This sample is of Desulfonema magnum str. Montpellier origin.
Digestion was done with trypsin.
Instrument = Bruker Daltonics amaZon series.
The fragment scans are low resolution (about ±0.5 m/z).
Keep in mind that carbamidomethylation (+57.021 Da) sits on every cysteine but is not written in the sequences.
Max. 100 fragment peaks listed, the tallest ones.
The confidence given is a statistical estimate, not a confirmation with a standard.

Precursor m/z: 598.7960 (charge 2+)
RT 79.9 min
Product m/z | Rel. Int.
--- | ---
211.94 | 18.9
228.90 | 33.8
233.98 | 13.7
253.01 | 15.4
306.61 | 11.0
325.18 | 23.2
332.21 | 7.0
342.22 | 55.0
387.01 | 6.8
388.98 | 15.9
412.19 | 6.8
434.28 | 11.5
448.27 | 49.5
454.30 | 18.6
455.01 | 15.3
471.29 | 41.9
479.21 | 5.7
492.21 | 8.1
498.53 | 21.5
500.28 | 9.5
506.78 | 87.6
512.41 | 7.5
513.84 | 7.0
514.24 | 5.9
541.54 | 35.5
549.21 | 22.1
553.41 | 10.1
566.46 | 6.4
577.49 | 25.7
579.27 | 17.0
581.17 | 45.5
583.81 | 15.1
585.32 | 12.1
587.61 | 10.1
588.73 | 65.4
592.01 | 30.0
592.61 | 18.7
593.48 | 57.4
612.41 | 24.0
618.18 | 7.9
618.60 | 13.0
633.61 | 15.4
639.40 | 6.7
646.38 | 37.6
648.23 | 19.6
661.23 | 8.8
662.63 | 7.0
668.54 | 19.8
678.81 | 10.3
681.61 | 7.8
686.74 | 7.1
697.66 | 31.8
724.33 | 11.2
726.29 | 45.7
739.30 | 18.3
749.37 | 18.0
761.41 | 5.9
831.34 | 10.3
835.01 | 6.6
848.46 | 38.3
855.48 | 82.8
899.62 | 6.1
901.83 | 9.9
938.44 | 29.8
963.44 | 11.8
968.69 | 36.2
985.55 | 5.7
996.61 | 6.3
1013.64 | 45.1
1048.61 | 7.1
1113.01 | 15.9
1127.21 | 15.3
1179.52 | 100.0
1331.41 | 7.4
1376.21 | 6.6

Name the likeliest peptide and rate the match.
NNIEFMVDSK
Match probability: 0.99

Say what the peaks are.
855.48 -> y7, 342.22 -> b3, 448.27 -> y4, 726.29 -> y6, 471.29 -> b4, 848.46 -> b7, 968.69 -> y8, 325.18 -> b3-NH3, 454.30 -> b4-NH3, 749.37 -> b6, 579.27 -> y5, 963.44 -> b8, 831.34 -> b7-NH3, 618.18 -> b5, 332.21 -> y3-NH3

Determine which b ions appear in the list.
b3, b4, b5, b6, b7 and b8.

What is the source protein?
Sulfite reductase, dissimilatory-type, subunit beta (dsrB, A0A975GSN7), residues 99 to 108.

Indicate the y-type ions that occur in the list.
y4, y5, y6, y7 and y8.

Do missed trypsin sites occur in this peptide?
Zero missed sites.